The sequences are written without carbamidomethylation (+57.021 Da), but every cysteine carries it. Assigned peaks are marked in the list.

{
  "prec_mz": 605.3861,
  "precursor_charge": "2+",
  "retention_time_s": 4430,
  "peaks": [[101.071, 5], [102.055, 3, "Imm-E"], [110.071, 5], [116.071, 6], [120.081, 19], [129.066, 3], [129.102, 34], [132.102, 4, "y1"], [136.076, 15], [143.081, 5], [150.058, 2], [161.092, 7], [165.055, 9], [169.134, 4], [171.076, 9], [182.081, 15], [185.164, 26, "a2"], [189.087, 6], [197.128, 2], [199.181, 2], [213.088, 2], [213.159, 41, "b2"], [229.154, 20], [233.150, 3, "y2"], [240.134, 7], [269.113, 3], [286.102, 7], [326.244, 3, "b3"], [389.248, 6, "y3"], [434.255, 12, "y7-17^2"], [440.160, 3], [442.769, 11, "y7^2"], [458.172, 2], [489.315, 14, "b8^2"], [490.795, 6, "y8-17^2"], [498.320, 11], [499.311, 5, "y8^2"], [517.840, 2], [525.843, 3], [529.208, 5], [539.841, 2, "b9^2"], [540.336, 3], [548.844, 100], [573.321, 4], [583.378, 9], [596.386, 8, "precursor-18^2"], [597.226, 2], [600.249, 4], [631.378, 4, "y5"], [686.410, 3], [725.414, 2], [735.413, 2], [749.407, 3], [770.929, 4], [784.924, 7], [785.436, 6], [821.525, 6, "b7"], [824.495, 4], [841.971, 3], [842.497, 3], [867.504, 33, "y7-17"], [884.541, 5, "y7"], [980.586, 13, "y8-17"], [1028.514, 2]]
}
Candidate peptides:
1. VIIPRIERTL, probability 0.98
Elemental formula: C55H100N16O14
Calculated monoisotopic mass: 1208.7605 Da
Share of listed intensity explained: 36%
Bonds covered: 6 of 9
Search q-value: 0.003
Neutral mass: 1208.758 Da
Termini: one end was not made by the enzyme
Residues the ladder does not order: V1-I2, P4-R5, I6-E7

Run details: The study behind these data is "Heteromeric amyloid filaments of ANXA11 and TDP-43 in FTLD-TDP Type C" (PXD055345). Sample organism: Homo sapiens. The sample: material: prefrontal cortex, sarkosyl-insoluble filament extract; clinical group: FTLD-TDP type C; extract: sarkosyl-insoluble, chymotrypsin digest; fraction: 2. Protease for the digest: chymotrypsin. How were the spectra acquired? On Q Exactive Plus, using HCD.